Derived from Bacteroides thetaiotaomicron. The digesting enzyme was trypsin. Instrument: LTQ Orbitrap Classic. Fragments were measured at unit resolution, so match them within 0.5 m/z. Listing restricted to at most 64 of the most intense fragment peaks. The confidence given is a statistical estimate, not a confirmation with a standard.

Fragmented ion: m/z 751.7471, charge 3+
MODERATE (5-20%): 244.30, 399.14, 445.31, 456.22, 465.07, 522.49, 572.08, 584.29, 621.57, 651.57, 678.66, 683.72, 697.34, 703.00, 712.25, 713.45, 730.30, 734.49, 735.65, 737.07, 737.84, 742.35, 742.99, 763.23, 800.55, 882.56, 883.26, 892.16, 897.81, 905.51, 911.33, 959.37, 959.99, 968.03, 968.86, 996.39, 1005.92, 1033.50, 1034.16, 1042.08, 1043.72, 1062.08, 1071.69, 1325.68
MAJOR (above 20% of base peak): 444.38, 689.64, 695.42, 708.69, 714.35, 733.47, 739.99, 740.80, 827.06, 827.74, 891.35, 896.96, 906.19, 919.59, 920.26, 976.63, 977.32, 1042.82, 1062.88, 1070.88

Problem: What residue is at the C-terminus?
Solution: Lysine [K].

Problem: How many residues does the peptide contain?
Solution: 21 residues.

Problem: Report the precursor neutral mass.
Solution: 2252.219 Da, calculated as (m/z − 1.00728) × 3.

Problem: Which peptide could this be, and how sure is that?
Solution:
  LGMNGQQVALVVDKQIDSLPK (prob. 99%)

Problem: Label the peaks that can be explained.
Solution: y(2) (244.30), b(4)-NH3 (399.14), y(4) (444.38), y(4) 13C (445.31), b(5)-NH3 (456.22), y(8) 2+ (465.07), y(9) 2+ (522.49), y(10) 2+ (572.08), b(6)-NH3 (584.29), y(11) 2+ (621.57), y(18) 3+ (651.57), y(19) 3+ (695.42), b(7)-NH3 (712.25), y(13) 2+ (713.45), y(20) 3+ (714.35), y(14) 2+ (763.23), y(7) (800.55), y(15) 2+ (827.06), y(16) 2+ (891.35), b(17)-NH3 2+ or b(17)-H2O 2+ (896.96), b(17) 2+ (905.51), y(17) 2+ (919.59), y(18) 2+ (976.63), b(19) 2+ (1005.92), y(19) 2+ (1042.08), y(20) 2+ (1070.88), b(13) (1325.68)